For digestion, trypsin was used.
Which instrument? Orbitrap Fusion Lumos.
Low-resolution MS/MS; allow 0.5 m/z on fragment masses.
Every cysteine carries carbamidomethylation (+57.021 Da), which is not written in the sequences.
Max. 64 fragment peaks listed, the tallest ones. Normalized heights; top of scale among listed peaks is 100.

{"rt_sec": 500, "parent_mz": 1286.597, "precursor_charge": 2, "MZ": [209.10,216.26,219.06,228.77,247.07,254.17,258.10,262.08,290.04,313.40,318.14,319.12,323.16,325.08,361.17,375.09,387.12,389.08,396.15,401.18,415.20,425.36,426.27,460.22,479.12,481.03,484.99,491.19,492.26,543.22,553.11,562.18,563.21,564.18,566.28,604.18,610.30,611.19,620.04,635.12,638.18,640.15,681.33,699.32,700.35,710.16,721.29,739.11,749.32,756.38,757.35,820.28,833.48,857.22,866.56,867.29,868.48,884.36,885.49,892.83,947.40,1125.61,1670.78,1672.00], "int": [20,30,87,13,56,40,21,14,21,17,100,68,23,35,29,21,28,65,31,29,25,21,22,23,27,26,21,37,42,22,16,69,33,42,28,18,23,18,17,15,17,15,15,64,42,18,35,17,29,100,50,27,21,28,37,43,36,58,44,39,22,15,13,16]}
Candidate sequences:
  M(ox)VAAATNNLCEAANAAVQGHASQEK - confident
Mods: oxidation on M1 | Formula: C103H170N34O39S2 | Monoisotopic mass: 2571.1806 Da | Precursor neutral mass: 2571.179 Da | Stretches of unproven order: M1-V2, T6-N8, C10-N14, A15-V17, S22-K25
Ion assignments: 219.06 = a2, 247.07 = b2, 258.10 = y2-H2O, 290.04 = a3, 318.14 = b3, 361.17 = a4, 387.12 = y3-NH3, 389.08 = b4, 460.22 = b5, 491.19 = y4, 543.22 = b6-H2O, 562.18 = y5, 563.21 = y5+i, 681.33 = y6-H2O, 699.32 = y6, 756.38 = y7, 757.35 = y7+i, 884.36 = y8, 892.83 = y17^2, 1125.61 = y11, 1670.78 = y16